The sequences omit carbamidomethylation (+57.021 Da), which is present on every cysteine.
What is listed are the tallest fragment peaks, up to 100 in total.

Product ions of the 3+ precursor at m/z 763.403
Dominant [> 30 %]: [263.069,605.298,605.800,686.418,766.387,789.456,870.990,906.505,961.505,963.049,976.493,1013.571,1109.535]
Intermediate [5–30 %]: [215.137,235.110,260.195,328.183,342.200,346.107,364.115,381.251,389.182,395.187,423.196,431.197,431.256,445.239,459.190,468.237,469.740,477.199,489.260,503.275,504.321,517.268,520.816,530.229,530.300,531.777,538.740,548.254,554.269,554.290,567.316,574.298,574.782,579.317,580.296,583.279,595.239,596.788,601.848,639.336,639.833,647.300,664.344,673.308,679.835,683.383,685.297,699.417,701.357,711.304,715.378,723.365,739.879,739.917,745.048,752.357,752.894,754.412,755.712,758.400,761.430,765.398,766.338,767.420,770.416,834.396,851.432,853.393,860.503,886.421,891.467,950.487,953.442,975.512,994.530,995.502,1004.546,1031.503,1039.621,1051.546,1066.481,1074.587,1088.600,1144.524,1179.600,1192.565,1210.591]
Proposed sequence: M(ox)DTLAYVLYYPQKPLVTTR [confident, 99%]
Modifications: oxidation on M1; Elemental formula: C106H166N24O30S; Matched intensity: 28%; Cleavages seen: 10 of 18; Order not fixed by the main ion series: M1-D2, P11-K13, P14-R19
Identified fragments:
y6	686.418
y9	1039.621
y10^2	601.848
y11^2	683.383
y12^2	739.917
y13^2	789.456
y14^2	870.990
y15^2	906.505
y16^2	963.049
y17^2	1013.571
b2	263.069
b3	364.115
b4	477.199
b6	711.304
b3-18	346.107
b4-18	459.190
b5-18	530.229
b6-64	647.300
internal YPQ	389.182

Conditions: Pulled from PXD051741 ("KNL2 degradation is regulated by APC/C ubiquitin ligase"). Sample source (organism): Arabidopsis thaliana. The sample: extract: IgG bead affinity purification, in-gel tryptic digest. Digested with trypsin. The data come from maXis.